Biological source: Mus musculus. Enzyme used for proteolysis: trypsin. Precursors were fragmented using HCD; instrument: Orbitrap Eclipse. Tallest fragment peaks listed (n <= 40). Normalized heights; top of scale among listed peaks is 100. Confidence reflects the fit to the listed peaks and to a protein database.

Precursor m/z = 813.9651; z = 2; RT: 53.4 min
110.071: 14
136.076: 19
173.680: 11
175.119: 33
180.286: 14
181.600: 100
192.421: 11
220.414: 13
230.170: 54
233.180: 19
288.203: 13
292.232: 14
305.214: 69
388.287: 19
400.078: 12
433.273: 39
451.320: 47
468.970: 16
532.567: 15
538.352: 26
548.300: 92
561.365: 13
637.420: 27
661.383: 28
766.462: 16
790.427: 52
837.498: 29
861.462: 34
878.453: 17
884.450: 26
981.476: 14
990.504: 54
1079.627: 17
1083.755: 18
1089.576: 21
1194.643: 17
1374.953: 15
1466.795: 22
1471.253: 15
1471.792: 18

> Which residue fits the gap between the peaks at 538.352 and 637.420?
The spacing of 99.068 matches valine (V), whose residue mass is 99.068.

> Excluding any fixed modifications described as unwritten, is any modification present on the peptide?
Yes, a TMTpro tag on the N-terminus and a TMTpro tag on K9.

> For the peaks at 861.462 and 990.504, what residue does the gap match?
The two peaks differ by 129.042; this matches glutamate (E), residue mass 129.043.

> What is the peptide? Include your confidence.
[TMTpro]-QDLEAEVSK[TMTpro]
Certainty: 0.99

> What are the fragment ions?
305.21 is intact tag, 433.27 is b1, 451.32 is y1, 538.35 is y2, 548.30 is b2, 637.42 is y3, 661.38 is b3, 766.46 is y4, 790.43 is b4, 837.50 is y5, 861.46 is b5, 990.50 is b6, 1079.63 is y7, 1089.58 is b7, 1194.64 is y8

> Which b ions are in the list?
b1, b2, b3, b4, b5, b6 and b7.

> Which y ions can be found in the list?
y1, y2, y3, y4, y5, y7 and y8.

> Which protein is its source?
Protein diaphanous homolog 1 (Diaph1, O08808), residues 526 to 534.